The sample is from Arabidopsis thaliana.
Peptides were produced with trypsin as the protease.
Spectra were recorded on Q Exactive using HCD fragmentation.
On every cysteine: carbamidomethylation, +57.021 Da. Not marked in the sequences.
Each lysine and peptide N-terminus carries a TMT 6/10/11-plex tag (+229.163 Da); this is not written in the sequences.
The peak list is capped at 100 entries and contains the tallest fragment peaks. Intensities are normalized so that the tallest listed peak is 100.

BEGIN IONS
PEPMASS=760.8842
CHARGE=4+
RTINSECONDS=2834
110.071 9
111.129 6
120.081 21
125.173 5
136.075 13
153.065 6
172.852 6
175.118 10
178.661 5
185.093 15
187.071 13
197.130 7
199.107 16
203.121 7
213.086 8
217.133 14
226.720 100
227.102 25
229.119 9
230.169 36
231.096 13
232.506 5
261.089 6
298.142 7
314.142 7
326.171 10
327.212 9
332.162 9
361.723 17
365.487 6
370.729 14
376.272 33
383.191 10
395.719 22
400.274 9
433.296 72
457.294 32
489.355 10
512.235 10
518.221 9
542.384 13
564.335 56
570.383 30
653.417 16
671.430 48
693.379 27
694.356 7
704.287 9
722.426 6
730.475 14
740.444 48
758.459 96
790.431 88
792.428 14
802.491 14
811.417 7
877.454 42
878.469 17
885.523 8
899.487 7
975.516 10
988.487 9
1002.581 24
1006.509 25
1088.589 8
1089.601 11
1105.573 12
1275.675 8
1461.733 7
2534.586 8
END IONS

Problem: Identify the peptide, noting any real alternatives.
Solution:
- GLGLTSPFSGEEGLTEMVESPEMGK - near certain

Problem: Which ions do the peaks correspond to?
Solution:
- 376.27: y1
- 433.30: y2
- 564.34: y3
- 693.38: y4
- 790.43: y5
- 395.72: y5²⁺
- 877.45: y6
- 1006.51: y7
- 1105.57: y8
- 400.27: b2
- 457.29: b3
- 570.38: b4
- 671.43: b5
- 758.46: b6
- 1002.58: b8
- 1089.60: b9
- 1275.68: b11
- 1461.73: b13
- 988.49: y7-H2O
- 653.42: b5-H2O
- 740.44: b6-H2O
- 542.38: a4
- 185.09: internal SP
- 187.07: internal GE
- 199.11: internal PE-CO
- 213.09: internal TE-H2O
- 227.10: internal PE
- 229.12: internal VE
- 231.10: internal TE
- 261.09: internal EM
- 332.16: internal SPF
- 518.22: internal PFSGE
- 120.08: immonium F
- 230.17: tag ion
- 878.47: y6 isotope

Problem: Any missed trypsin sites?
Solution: No missed cleavages.

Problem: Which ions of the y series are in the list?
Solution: y1, y2, y3, y4, y5, y6, y7 and y8.

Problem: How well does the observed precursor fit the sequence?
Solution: The expected m/z is 760.8869, making the error -3.6 ppm.